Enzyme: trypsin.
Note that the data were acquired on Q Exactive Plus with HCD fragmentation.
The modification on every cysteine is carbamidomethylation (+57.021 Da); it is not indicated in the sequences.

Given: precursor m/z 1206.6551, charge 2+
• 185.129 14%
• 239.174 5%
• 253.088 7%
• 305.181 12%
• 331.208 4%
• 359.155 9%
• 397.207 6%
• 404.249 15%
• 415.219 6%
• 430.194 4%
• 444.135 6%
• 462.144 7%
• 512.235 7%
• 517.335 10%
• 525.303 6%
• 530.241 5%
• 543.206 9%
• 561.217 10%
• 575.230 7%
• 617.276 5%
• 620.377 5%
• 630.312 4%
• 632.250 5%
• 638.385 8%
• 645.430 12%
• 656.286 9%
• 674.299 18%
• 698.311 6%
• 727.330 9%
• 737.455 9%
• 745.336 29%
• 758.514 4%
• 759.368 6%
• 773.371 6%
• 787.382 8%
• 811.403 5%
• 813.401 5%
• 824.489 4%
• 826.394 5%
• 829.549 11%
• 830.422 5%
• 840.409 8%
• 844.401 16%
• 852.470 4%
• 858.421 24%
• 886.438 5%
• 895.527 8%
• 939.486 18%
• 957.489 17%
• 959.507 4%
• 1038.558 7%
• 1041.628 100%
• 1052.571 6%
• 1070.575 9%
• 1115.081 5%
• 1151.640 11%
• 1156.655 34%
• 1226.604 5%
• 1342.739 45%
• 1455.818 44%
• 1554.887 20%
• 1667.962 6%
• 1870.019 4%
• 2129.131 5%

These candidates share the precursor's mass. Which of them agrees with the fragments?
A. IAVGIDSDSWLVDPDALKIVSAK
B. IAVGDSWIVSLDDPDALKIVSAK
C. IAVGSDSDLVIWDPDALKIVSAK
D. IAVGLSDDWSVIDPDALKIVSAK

The peptide is IAVGSDSDLVIWDPDALKIVSAK (C).

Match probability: 0.99
Peak annotations: y3 at 305.181, y4 at 404.249, y5 at 517.335, y6 at 645.430, y7 at 758.514, y8 at 829.549, y10 at 1041.628, y11 at 1156.655, y12 at 1342.739, y13 at 1455.818, y14 at 1554.887, y15 at 1667.962, y17 at 1870.019, y20 at 2129.131, b2 at 185.129, b7 at 630.312, b8 at 745.336, b9 at 858.421, b10 at 957.489, b11 at 1070.575, b8-H2O at 727.330, b9-H2O at 840.409, b10-H2O at 939.486, b11-H2O at 1052.571, a9 at 830.422, int VGSD at 359.155, int PDAL at 397.207, int SDLV at 415.219, int PDALK at 525.303, int PDALKI at 638.385